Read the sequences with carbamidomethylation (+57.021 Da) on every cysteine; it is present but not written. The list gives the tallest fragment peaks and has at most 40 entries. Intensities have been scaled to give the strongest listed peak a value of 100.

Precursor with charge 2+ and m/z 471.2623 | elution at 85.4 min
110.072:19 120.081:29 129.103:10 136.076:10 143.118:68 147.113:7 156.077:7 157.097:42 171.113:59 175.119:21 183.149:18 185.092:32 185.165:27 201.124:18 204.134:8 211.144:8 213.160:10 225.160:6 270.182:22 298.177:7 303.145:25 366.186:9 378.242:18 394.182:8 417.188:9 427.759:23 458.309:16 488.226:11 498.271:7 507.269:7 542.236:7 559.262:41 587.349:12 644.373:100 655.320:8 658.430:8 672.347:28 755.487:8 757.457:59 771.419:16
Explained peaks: 303.145 y(2); 417.188 y(3); 488.226 y(4); 559.262 y(5); 672.347 y(6); 771.419 y(7); 171.113 b(2); 270.182 b(3); 542.236 y(5)-NH3; 655.320 y(6)-NH3; 143.118 a(2); 185.165 VL-CO internal; 213.160 VL internal; 394.182 AANH internal; 110.072 imm H; 120.081 imm F
Best candidate: AVVLAANHF (secure, 99%)
Modifications: none
Matched intensity: 46%
Bonds covered: 6 of 8
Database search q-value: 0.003
Source protein: NAD(P) transhydrogenase, mitochondrial (NNT, Q13423)
Position in protein: 203-211
Organism: Homo sapiens
Neutral mass: 940.510 Da
Peptide ends: one end was not made by the enzyme

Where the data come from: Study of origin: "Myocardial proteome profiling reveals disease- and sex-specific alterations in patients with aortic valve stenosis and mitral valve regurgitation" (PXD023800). Material from Homo sapiens was analysed. Experimental condition: run type: pooled QC; method: Q Exactive HF-X, label-free data-dependent acquisition, unfractionated. The protein sample was treated with trypsin for digestion. The fragments were produced by HCD.